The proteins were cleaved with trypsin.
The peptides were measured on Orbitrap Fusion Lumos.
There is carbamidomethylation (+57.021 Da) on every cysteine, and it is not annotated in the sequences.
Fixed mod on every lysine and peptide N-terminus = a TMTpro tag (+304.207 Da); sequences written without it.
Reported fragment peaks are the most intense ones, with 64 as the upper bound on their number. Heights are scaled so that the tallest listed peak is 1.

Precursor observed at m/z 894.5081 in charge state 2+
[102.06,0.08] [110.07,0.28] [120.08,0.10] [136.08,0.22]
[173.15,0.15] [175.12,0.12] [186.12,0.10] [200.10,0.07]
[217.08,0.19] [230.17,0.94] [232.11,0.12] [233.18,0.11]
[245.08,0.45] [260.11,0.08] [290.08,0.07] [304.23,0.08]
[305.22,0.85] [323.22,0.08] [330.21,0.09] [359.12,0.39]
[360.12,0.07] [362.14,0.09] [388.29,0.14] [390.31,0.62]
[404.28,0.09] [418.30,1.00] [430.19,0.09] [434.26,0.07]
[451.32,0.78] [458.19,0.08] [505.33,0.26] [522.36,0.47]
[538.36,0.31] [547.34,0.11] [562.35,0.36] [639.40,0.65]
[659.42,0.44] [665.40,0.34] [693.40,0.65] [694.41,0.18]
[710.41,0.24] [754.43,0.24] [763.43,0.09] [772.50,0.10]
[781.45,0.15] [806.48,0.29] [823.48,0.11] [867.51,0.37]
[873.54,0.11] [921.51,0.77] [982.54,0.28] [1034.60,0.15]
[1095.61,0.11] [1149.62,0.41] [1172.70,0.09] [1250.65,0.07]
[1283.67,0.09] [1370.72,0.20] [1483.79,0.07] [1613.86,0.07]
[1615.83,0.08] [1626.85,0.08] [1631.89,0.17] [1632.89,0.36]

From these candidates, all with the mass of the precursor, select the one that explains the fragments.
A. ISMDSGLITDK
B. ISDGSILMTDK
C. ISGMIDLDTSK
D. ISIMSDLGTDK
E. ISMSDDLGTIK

Candidate C. Number of matched b and y ions: 5 for A, 5 for B, 19 for C, 5 for D and 5 for E.

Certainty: high, 99%
Fragment ions: 217.08 int(DT), 305.22 tag ion, 390.31 a1+, 418.30 b1+, 434.26 y5++, 451.32 y1+, 505.33 b2+, 538.36 y2+, 562.35 b3+, 639.40 y3+, 665.40 a4+, 693.40 b4+, 754.43 y4+, 806.48 b5+, 867.51 y5+, 921.51 b6+, 982.54 y6+, 1034.60 b7+, 1095.61 y7+, 1149.62 b8+, 1250.65 b9+, 1283.67 y9+, 1370.72 y10+